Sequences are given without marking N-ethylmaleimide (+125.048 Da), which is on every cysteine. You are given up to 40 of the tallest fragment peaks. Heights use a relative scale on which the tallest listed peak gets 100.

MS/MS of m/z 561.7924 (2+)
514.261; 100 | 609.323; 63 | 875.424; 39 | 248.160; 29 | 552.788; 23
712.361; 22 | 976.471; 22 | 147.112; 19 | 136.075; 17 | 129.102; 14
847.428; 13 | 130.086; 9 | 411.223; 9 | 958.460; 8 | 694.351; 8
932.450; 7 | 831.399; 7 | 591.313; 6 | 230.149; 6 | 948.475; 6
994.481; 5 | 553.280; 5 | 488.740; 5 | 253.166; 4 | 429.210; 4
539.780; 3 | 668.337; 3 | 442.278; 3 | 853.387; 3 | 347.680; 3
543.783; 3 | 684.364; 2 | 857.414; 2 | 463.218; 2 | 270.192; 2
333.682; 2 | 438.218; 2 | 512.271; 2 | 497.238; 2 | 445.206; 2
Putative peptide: IREDPTYTK
How sure: 99%
PTMs: none
Theoretical neutral mass: 1121.5717 Da
Bonds covered: 6 of 8
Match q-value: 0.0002
Observed mass: 1121.570 Da
Order taken from the database: I1-R2, E3-D4
Peak annotations:
514.261; 100 b4 | 609.323; 63 y5 | 875.424; 39 b7 | 248.160; 29 y2 | 552.788; 23 precursor-18^2
712.361; 22 b6 | 976.471; 22 b8 | 147.112; 19 y1 | 136.075; 17 imm Y | 129.102; 14 y1-18
847.428; 13 a7 | 130.086; 9 y1-17 | 411.223; 9 y3 | 958.460; 8 b8-18 | 694.351; 8 b6-18
932.450; 7 ? | 831.399; 7 ? | 591.313; 6 y5-18 | 230.149; 6 y2-18 | 948.475; 6 a8
994.481; 5 ? | 553.280; 5 precursor-17^2 | 488.740; 5 b8^2 | 253.166; 4 b2-17 | 429.210; 4 b7-18^2
539.780; 3 ? | 668.337; 3 ? | 442.278; 3 ? | 853.387; 3 y7 | 347.680; 3 b6-18^2
543.783; 3 ? | 684.364; 2 a6 | 857.414; 2 b7-18 | 463.218; 2 int(PTYT) | 270.192; 2 b2
333.682; 2 ? | 438.218; 2 b7^2 | 512.271; 2 y4 | 497.238; 2 b4-17 | 445.206; 2 ?

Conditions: The study covers Yarrowia lipolytica and Rhodotorula toruloides. Experimental condition: strain: IFO0880; material: cells; method: label-free data-dependent acquisition, Orbitrap Fusion Lumos. Proteolysis was carried out with trypsin. Tandem mass spectra were obtained by HCD.